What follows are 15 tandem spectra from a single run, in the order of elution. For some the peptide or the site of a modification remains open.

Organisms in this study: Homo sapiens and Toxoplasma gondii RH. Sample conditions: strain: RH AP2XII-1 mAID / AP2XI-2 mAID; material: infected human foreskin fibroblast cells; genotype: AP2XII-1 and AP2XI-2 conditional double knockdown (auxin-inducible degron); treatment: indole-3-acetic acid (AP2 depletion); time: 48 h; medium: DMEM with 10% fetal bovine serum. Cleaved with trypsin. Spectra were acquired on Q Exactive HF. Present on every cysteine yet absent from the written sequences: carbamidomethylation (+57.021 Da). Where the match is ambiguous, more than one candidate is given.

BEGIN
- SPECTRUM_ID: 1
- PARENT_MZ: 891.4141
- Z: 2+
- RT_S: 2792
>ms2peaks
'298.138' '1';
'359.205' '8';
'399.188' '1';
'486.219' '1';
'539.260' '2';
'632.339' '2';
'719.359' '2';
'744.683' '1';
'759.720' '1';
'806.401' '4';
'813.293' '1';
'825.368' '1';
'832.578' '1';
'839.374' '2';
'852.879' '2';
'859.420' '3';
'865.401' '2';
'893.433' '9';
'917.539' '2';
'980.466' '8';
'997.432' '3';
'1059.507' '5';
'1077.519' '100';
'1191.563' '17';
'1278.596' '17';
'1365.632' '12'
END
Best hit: DLSTSSNPSSSSSSVPSR, high
Theoretical neutral mass: 1780.8075 Da
Interpreted peaks: b3-18 298.138; y3 359.205; b4-18 399.188; b5-18 486.219; y11^2 539.260; y6 632.339; y8 806.401; y9 893.433; y10 980.466; y11-18 1059.507; y11 1077.519; y12 1191.563; y13 1278.596; y14 1365.632

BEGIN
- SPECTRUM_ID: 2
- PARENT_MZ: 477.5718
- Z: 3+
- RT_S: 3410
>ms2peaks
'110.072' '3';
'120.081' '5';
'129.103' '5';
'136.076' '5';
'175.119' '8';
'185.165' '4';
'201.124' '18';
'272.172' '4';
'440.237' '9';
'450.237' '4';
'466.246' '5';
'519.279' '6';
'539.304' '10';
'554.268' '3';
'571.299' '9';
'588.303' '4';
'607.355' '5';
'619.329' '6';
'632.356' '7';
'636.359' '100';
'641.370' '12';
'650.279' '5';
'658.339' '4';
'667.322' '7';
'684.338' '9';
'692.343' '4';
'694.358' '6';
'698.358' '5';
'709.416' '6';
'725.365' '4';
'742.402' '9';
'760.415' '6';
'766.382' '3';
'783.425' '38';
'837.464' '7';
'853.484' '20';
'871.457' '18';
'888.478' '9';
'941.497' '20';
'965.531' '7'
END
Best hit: DLSSSSAFPVHQR, high
Theoretical neutral mass: 1429.6950 Da
Interpreted peaks: imm H 110.072; imm F 120.081; y1 175.119; a2 201.124; y3 440.237; y4 539.304; y5-17 619.329; y5 636.359; y12^2 658.339; y6 783.425; y8 941.497

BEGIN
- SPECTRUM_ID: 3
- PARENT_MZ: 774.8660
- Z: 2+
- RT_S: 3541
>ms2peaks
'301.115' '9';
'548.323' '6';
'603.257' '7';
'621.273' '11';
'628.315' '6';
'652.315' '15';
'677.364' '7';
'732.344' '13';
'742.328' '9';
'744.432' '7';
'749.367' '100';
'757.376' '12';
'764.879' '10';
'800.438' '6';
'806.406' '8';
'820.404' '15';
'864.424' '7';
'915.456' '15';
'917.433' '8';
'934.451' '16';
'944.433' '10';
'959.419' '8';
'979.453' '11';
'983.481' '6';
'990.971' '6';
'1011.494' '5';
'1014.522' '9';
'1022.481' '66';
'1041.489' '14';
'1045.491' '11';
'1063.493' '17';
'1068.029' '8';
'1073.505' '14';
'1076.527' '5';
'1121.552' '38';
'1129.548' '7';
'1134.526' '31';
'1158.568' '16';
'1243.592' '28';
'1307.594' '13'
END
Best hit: ADNLAENAPPYMNK isolated at M+1, fairly high
Theoretical neutral mass: 1546.7086 Da
Interpreted peaks: b3 301.115; y5 652.315; y6-17 732.344; y6 749.367; y7 820.404; y8 934.451; y9 1063.493; y10 1134.526

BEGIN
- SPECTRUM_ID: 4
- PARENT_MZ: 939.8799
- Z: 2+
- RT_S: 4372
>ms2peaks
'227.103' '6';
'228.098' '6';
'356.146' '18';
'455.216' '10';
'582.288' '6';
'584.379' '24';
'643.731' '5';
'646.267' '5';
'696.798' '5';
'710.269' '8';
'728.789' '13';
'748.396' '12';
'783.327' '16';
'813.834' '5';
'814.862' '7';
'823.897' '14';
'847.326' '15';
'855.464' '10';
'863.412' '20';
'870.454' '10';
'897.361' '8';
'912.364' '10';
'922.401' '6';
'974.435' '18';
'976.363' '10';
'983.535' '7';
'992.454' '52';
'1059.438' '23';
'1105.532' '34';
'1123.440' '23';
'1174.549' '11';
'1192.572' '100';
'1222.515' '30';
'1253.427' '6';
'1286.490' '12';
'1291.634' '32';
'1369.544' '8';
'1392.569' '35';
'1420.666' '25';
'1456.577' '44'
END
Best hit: STGISM[Oxidation]YFEHDM[Oxidation]EDGK, fairly high
Theoretical neutral mass: 1877.7448 Da
Interpreted peaks: b3-18 228.098; y6-64 646.267; y6 710.269; y7-64 783.327; y7 847.326; y8-64 912.364; y8 976.363; y9-64 1059.438; y9 1123.440; y10 1286.490; y11-64 1369.544; y12-64 1456.577
Another precursor seems to contribute: TEPEEVSIEDSAQSDLK [z=2] - y8 863.412; y9 992.454; y10 1105.532; y11 1192.572; y12 1291.634

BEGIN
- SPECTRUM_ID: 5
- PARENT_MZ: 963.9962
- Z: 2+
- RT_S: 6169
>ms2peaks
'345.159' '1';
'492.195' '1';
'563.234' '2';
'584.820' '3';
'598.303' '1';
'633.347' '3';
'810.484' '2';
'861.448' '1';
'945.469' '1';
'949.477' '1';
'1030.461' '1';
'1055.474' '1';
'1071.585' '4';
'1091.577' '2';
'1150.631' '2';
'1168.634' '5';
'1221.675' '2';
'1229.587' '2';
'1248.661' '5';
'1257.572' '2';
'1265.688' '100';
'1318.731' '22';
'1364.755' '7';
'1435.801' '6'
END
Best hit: AM[Oxidation]CLAVPPPISTQEAVAR, fairly high
Theoretical neutral mass: 1925.9703 Da
Interpreted peaks: int. CLA 345.159; b4 492.195; b5 563.234; y11^2 584.820; b6-64 598.303; y12^2 633.347; y8 861.448; y10 1071.585; y11-18 1150.631; y11 1168.634; y12-17 1248.661; y12 1265.688; y13 1364.755; y14 1435.801

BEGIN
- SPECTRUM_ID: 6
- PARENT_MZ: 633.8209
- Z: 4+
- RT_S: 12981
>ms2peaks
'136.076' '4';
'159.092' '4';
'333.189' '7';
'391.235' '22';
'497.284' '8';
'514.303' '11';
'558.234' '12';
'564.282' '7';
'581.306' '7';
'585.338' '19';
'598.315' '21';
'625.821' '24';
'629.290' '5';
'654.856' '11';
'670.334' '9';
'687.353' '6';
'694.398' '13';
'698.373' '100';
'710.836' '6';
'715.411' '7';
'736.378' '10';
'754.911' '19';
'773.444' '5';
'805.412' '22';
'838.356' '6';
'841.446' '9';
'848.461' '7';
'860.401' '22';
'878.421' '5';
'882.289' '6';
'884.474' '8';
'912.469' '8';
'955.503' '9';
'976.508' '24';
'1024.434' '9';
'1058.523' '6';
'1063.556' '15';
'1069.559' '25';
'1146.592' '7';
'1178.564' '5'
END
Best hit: YSSNKEEWISLAYRPFLDASR, fairly high
Theoretical neutral mass: 2531.2445 Da
Interpreted peaks: imm Y 136.076; imm W 159.092; y3 333.189; y10^2 598.315; y11^2 654.856; y12^2 698.373; y13^2 754.911; y7 805.412; b7 838.356; y15^2 912.469; b8 1024.434

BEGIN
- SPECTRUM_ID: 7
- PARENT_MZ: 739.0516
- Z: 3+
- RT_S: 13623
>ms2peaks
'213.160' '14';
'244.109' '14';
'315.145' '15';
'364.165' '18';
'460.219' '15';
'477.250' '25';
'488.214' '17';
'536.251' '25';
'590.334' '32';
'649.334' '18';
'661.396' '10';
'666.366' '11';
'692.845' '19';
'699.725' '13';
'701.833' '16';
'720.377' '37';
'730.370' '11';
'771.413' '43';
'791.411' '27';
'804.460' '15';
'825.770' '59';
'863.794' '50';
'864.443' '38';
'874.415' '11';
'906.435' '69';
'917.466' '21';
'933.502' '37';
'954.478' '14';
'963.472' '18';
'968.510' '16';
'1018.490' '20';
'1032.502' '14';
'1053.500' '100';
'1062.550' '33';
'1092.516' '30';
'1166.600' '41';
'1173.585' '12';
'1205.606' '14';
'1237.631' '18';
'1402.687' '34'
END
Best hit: LVIPEGGFPDQEETILLGCK, fairly high
Theoretical neutral mass: 2214.1242 Da
Interpreted peaks: b2 213.160; y3 364.165; y4-17 460.219; y4 477.250; int. FPDQ 488.214; y5 590.334; y12-18^2 692.845; y7 804.460; y8 933.502; y9 1062.550; y10-17 1173.585; y12 1402.687

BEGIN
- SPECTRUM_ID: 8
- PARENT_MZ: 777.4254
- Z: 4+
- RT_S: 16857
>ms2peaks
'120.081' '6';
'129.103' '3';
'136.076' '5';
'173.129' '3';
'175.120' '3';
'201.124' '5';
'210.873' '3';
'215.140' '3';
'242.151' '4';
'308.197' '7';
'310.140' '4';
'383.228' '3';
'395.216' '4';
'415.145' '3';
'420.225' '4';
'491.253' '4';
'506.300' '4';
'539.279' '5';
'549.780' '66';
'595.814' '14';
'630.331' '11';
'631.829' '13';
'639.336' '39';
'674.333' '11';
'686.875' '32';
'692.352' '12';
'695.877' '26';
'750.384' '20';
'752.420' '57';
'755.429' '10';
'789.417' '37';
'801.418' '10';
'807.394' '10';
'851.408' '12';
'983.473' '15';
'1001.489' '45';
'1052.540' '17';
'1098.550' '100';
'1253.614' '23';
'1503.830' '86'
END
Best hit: KPPM[Oxidation]TAGHLQLSLLPPLPTPPDPATLMEK, fairly high
Theoretical neutral mass: 3105.6607 Da
Interpreted peaks: y1-18 129.103; int. LS-28 173.129; int. LS 201.124; int. TL 215.140; int. LQ 242.151; int. LPP 308.197; int. PPD 310.140; int. PATL 383.228; y7^2 395.216; int. PPLPT 506.300; b10^2 539.279; y10^2 549.780; b11^2 595.814; b12-18^2 630.331; b12^2 639.336; b13-18^2 686.875; b13^2 695.877; b14^2 752.420; y7 789.417; y9-18 983.473; y9 1001.489; y10 1098.550; b14 1503.830

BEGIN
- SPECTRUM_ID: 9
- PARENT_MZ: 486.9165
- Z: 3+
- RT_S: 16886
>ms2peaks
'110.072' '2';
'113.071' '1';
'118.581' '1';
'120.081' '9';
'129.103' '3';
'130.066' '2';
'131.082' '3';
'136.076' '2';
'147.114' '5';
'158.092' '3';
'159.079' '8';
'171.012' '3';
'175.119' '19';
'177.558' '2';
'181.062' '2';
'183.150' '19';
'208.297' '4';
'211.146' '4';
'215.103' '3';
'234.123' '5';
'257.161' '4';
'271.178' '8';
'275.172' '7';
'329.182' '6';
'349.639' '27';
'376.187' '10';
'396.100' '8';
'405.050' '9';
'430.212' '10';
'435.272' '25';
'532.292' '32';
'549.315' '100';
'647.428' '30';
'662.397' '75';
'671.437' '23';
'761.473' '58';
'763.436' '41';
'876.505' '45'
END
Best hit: GTGYRM[Oxidation]DLAFRR, medium
Interpreted peaks: imm F 120.081; a2 131.082; imm Y 136.076; y1-17 158.092; b2 159.079; y1 175.119; y4^2 275.172; y4-17 532.292; y4 549.315; y5 662.397

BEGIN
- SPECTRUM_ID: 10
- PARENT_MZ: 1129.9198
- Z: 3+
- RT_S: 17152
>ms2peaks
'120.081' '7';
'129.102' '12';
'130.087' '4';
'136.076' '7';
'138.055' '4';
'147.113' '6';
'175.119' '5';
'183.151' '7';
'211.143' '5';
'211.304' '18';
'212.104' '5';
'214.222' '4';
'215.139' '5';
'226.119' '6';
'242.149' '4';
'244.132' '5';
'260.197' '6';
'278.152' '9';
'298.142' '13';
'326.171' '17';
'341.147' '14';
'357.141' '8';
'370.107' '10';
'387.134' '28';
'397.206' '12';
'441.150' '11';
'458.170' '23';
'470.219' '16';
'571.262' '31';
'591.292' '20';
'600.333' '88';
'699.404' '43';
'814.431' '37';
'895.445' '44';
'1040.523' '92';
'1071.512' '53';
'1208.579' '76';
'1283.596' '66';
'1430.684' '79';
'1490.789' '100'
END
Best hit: KLPDGSLIEFAGVYPLDAAFDKPEDVPQDIK, low
Interpreted peaks: imm F 120.081; y1-18 129.102; y1-17 130.087; imm Y 136.076; y1 147.113; y2 260.197; int. LPD 326.171; int. PQD 341.147; int. PDGS 357.141; int. PLDA 397.206; y5 600.333; y6 699.404; y7 814.431; y9 1040.523; b14 1490.789

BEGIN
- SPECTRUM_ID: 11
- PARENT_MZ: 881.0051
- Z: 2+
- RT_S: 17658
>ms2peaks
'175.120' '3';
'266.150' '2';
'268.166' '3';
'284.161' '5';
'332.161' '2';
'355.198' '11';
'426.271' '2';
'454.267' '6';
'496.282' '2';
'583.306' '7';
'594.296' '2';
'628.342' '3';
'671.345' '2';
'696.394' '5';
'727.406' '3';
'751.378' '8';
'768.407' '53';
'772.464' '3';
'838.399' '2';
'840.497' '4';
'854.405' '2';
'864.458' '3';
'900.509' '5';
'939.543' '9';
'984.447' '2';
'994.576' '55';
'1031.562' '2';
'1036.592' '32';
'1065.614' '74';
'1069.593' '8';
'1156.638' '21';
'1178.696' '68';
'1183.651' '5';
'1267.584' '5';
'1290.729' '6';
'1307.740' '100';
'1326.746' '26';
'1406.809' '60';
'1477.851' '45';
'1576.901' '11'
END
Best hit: SPVAVELALLPYAYVR, high
Theoretical neutral mass: 1759.9873 Da
Interpreted peaks: y1 175.120; b3-18 266.150; int. PVA 268.166; b3 284.161; int. PYA 332.161; b4 355.198; a5 426.271; b5 454.267; int. PVAVE 496.282; b6 583.306; int. PYAYV 594.296; b7 696.394; y6-17 751.378; y6 768.407; y7-17 864.458; y8 994.576; y9 1065.614; y10 1178.696; y11 1307.740; y12 1406.809; y13 1477.851; y14 1576.901

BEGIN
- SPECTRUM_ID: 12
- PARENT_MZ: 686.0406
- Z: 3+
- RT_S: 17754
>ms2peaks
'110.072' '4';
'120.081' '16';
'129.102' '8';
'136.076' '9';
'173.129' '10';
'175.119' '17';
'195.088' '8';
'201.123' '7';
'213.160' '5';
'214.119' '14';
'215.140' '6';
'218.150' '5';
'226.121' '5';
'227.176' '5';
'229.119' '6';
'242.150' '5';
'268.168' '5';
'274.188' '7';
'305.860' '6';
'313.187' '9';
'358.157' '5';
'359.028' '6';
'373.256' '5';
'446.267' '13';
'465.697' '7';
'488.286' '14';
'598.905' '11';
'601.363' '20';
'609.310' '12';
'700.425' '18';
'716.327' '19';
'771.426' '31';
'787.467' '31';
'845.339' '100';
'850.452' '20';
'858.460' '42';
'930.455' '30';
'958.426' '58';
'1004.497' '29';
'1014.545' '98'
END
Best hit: VNVIEMATALGVSPDIVEAK, fairly high
Theoretical neutral mass: 2055.0922 Da
Interpreted peaks: y1-18 129.102; y2-17 201.123; b2 214.119; y2 218.150; int. ALG 242.150; b3 313.187; y4 446.267; y7 771.426; y8 858.460; y10 1014.545

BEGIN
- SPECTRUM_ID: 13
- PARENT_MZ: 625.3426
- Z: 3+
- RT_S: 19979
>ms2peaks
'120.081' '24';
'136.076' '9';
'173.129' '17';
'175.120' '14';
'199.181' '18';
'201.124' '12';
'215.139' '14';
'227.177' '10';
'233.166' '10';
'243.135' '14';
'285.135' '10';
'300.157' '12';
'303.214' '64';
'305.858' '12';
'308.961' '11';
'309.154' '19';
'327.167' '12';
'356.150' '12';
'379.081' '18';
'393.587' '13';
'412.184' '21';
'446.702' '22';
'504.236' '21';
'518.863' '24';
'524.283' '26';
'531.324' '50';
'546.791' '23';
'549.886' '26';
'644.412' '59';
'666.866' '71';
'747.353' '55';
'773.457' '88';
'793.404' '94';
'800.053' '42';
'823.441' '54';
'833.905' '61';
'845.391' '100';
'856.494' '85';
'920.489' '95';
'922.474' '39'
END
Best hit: QGSVGILEGLM[Oxidation]ELLDKR, fairly high
Theoretical neutral mass: 1872.9979 Da
Interpreted peaks: y1 175.120; int. LEG 300.157; y2 303.214; b5-17 412.184; b6-18 524.283; y4 531.324; y5 644.412; y11^2 666.866; y6 773.457; b9-18 823.441; y7-64 856.494; y7 920.489

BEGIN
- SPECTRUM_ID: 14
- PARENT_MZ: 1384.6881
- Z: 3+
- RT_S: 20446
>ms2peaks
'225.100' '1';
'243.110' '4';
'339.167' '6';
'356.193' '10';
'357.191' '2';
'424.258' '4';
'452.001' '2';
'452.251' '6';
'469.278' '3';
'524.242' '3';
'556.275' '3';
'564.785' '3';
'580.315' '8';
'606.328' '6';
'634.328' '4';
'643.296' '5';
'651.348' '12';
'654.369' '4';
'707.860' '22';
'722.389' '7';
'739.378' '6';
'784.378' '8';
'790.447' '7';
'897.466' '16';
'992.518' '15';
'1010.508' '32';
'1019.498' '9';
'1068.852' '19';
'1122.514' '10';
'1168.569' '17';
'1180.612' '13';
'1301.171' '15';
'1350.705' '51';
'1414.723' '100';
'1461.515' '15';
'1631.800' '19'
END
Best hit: QNLLQAAGNVGQASGELLQQIGESDTDPHFQDALM[Oxidation]QLAK, low
Interpreted peaks: b2-18 225.100; b2 243.110; b3-17 339.167; b3 356.193; b4-17 452.251; b4 469.278; b5-17 580.315; y5 606.328; b6-17 651.348; y12^2 707.860; b7-17 722.389; y7 790.447; b10-17 992.518; y10 1180.612; y12 1414.723

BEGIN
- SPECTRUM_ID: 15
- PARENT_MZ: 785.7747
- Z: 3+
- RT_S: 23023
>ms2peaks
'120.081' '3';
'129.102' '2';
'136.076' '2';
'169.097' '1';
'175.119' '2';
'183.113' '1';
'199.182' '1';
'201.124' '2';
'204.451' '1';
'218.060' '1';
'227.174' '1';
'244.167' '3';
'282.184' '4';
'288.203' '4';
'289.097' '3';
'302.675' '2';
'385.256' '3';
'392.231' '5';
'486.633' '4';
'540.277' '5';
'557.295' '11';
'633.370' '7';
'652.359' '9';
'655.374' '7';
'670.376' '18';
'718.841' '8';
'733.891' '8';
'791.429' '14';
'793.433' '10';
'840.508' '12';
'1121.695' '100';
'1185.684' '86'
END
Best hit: QTEVVILCGAVPALLM[Oxidation]LLSSPK, low
Interpreted peaks: y1-18 129.102; int. PA 169.097; int. LS-18 183.113; int. IL-28 199.182; int. LS 201.124; int. CG 218.060; int. IL 227.174; y2 244.167; int. CGA 289.097; b5 557.295; b6-18 652.359; b6 670.376; y7 791.429; y11-64 1121.695; y11 1185.684